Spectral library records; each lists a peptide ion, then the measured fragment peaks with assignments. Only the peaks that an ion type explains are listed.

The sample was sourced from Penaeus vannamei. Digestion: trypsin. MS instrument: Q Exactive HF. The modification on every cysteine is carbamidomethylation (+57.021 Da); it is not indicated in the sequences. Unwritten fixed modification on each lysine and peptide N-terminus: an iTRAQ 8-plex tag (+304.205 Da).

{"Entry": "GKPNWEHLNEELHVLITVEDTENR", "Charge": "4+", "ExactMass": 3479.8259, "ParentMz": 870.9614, "msms": [[110.071, 100, "imm H"], [159.091, 15, "imm W"], [175.120, 16, "y1"], [397.767, 12, "b2²⁺"], [648.342, 28, "b11³⁺"], [686.038, 23, "b12³⁺"], [729.413, 15, "b7²⁺"], [731.726, 56, "b13³⁺"], [763.317, 12, "y6"], [764.750, 18, "b14³⁺"], [765.081, 32, "b14³⁺ M+1"], [802.454, 13, "b15³⁺"], [862.380, 15, "y7"], [907.510, 12, "b10²⁺"], [963.436, 39, "y8"], [972.019, 27, "b11²⁺"], [988.590, 17, "b4-NH3"], [1028.559, 44, "b12²⁺"], [1076.517, 31, "y9"], [1189.605, 37, "y10"], [1288.692, 14, "y11"]]}
Estimated probability: 0.99

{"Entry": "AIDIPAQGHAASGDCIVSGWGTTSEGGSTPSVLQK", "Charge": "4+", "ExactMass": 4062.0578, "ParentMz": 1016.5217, "msms": [[110.071, 16, "imm H"], [159.091, 42, "imm W"], [185.091, 20, "int. PS"], [284.159, 10, "int. PSV"], [376.242, 30, "b1"], [451.311, 72, "y1"], [488.306, 27, "y6²⁺"], [489.324, 20, "b2"], [562.344, 15, "y2-NH3"], [579.371, 29, "y2"], [604.350, 78, "b3"], [639.856, 20, "b10²⁺"], [675.372, 15, "b11²⁺"], [675.879, 17, "b11²⁺ M+1"], [692.454, 45, "y3"], [717.439, 55, "b4"], [718.892, 10, "b12²⁺"], [804.913, 26, "b14²⁺"], [884.929, 48, "b15²⁺"], [941.473, 42, "b16²⁺"], [975.608, 100, "y6"], [991.009, 41, "b17²⁺"], [1026.010, 13, "b18-NH3²⁺"], [1034.520, 12, "b18²⁺"], [1063.019, 16, "b19²⁺"], [1070.600, 11, "b8"], [1076.668, 16, "y7"], [1163.677, 10, "y8"], [1184.580, 10, "b21²⁺"], [1277.727, 22, "y10"], [1278.713, 14, "b10"]]}
Estimated probability: 0.99

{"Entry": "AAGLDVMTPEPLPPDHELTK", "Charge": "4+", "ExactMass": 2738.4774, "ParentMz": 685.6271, "msms": [[104.053, 14, "imm M"], [110.072, 71, "imm H"], [310.141, 8, "int. PPD"], [324.155, 8, "int. PEP"], [376.248, 16, "b1"], [447.284, 8, "b2"], [451.315, 47, "y1"], [504.311, 9, "b3"], [520.277, 14, "int. PLPPD"], [617.392, 9, "b4"], [620.845, 100, "y8²⁺"], [725.912, 12, "y10²⁺"], [726.420, 13, "y10²⁺ M+1"], [732.419, 50, "b5"], [831.486, 30, "b6"], [962.533, 12, "b7"], [1240.688, 13, "y8"]]}
Estimated probability: 0.99